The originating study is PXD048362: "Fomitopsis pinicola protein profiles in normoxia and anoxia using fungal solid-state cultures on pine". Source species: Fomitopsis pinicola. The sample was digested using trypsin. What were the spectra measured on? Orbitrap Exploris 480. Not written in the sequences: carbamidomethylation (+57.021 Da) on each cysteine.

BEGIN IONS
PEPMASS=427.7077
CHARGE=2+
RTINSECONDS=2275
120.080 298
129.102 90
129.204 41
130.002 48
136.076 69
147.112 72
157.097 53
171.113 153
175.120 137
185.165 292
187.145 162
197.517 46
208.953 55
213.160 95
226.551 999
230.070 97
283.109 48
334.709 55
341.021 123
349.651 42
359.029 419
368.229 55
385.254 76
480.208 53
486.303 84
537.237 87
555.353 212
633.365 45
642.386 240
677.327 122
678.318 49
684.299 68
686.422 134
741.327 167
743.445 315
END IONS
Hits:
- IGFGAM[Oxidation]DK | very high
Mods: oxidation on M6
Elemental formula: C37H59N9O12S
Monoisotopic mass: 853.4004 Da
Error: +0.5 ppm
Matched intensity: 22%
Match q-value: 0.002
Measured neutral mass: 853.401 Da
Peak identities: 120.080 is imm. F, 129.102 is y1-H2O, 147.112 is y1, 171.113 is b2, 480.208 is y4, 537.237 is y5, 677.327 is y7-CH4SO, 684.299 is y6, 741.327 is y7